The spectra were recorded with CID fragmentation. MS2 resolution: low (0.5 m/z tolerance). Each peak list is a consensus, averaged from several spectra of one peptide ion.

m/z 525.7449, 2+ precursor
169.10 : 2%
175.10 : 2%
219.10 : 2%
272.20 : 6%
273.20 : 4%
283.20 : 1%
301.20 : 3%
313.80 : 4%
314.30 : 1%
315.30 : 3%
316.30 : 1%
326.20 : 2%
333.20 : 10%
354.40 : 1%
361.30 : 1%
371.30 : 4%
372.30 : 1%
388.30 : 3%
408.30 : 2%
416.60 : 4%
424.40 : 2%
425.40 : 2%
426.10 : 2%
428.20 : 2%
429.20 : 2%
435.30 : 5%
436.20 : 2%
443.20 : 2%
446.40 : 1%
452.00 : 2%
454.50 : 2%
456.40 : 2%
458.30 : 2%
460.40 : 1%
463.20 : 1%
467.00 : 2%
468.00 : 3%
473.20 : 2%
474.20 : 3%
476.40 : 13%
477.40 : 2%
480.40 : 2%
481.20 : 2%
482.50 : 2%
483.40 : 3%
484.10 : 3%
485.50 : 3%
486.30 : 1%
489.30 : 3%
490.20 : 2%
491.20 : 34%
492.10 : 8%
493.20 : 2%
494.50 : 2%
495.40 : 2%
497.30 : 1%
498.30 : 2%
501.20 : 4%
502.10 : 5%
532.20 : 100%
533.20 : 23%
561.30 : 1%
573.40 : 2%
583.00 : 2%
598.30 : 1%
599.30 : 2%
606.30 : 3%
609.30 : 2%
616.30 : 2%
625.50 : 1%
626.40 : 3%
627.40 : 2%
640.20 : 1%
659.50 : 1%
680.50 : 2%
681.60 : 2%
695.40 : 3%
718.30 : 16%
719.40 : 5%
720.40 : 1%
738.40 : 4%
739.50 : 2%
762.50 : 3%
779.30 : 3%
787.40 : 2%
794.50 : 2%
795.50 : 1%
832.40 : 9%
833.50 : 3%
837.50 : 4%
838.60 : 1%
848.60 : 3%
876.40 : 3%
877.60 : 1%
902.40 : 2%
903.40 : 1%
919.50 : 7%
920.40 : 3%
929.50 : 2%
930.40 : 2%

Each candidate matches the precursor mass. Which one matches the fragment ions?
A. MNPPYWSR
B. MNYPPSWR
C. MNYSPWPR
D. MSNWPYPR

D, namely MSNWPYPR. Matches among the b and y ions: 5 for A, 6 for B, 7 for C and 14 for D.

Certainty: very strong
Peak assignments: 175.10 is y1, 272.20 is y2, 435.30 is y3, 532.20 is y4, 718.30 is y5, 832.40 is y6, 919.50 is y7, 219.10 is b2, 333.20 is b3, 779.30 is b6, 876.40 is b7, 902.40 is y7-NH3, 501.20 is b4-H2O, 491.20 is a4, 436.20 is y3 M+1, 533.20 is y4 M+1, 719.40 is y5 M+1, 833.50 is y6 M+1, 877.60 is b7 M+1, 903.40 is y7-NH3 M+1, 920.40 is y7 M+1